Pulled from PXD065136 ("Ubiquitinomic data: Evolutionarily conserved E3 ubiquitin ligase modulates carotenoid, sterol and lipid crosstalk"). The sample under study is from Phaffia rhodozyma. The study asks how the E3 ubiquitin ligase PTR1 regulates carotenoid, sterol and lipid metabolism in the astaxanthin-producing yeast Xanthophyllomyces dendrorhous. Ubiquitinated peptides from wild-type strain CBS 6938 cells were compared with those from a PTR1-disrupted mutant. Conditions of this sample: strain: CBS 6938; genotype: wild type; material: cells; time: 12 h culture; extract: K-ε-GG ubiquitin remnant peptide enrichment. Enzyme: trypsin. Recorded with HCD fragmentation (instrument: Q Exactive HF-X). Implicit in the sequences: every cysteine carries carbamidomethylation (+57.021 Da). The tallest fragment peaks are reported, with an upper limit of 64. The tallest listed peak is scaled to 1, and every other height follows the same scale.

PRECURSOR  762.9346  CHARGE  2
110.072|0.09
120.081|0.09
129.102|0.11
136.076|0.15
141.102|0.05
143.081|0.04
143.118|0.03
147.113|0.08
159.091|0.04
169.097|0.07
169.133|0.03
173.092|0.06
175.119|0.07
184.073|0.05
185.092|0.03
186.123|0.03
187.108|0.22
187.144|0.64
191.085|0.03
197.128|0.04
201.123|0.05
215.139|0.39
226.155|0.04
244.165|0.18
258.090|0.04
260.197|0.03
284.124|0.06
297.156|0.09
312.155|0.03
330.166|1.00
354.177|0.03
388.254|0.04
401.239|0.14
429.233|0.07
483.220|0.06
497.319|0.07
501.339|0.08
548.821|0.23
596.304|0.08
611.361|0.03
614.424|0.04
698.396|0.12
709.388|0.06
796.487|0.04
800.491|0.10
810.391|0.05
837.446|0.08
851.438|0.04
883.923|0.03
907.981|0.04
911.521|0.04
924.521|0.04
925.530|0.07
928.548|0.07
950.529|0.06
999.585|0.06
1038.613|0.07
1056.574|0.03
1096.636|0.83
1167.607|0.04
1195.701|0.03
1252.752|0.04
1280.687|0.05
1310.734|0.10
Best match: TIDVPAQGEILQLK
Match confidence: almost certain
Calculated monoisotopic mass: 1523.8559 Da | Error: -0.8 ppm | Cleavages seen: 11 of 13 | Species: Phaffia rhodozyma | Precursor neutral mass: 1523.855 Da
What each peak is: 129.102 -> y1-H2O; 141.102 -> int. PA-CO; 147.113 -> y1; 169.097 -> int. PA; 187.144 -> a2; 197.128 -> b2-H2O; 215.139 -> b2; 260.197 -> y2; 297.156 -> int. PAQ; 312.155 -> b3-H2O; 330.166 -> b3; 354.177 -> int. PAQG; 388.254 -> y3; 401.239 -> a4; 429.233 -> b4; 483.220 -> int. PAQGE; 501.339 -> y4; 548.821 -> y10 2+; 596.304 -> int. PAQGEI; 614.424 -> y5; 800.491 -> y7; 911.521 -> y8-NH3; 928.548 -> y8; 999.585 -> y9; 1096.636 -> y10; 1195.701 -> y11; 1310.734 -> y12